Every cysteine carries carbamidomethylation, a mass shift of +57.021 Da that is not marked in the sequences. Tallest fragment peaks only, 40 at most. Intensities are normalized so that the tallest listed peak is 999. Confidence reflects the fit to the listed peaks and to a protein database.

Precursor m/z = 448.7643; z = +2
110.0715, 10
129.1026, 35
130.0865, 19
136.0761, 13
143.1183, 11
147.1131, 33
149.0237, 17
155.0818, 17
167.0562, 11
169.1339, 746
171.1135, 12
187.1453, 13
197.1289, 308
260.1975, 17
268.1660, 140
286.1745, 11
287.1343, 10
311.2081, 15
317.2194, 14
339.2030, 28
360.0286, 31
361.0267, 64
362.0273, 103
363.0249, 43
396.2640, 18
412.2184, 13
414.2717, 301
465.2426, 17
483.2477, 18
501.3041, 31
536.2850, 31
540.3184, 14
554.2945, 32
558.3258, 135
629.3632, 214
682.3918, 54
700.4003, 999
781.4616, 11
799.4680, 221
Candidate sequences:
1. PVAAGSPGLK - high, 99%
Elemental formula: C40H69N11O12
Explained intensity: 89%
Bond coverage: 9 of 9
Precursor neutral mass: 895.514 Da
Order not shown by the fragments: none
What each peak is:
129.1026	y(1)-H2O
130.0865	y(1)-NH3
143.1183	int VA-CO
147.1131	y(1)
155.0818	int PG
169.1339	a(2)
171.1135	int VA
197.1289	b(2)
260.1975	y(2)
268.1660	b(3)
287.1343	int AAGS
311.2081	a(4)
317.2194	y(3)
339.2030	b(4)
396.2640	y(4)-H2O
414.2717	y(4)
465.2426	b(6)-H2O
501.3041	y(5)
540.3184	y(6)-H2O
558.3258	y(6)
629.3632	y(7)
682.3918	y(8)-H2O
700.4003	y(8)
781.4616	y(9)-H2O
799.4680	y(9)

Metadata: Organism: Homo sapiens. The spectra were recorded with HCD fragmentation.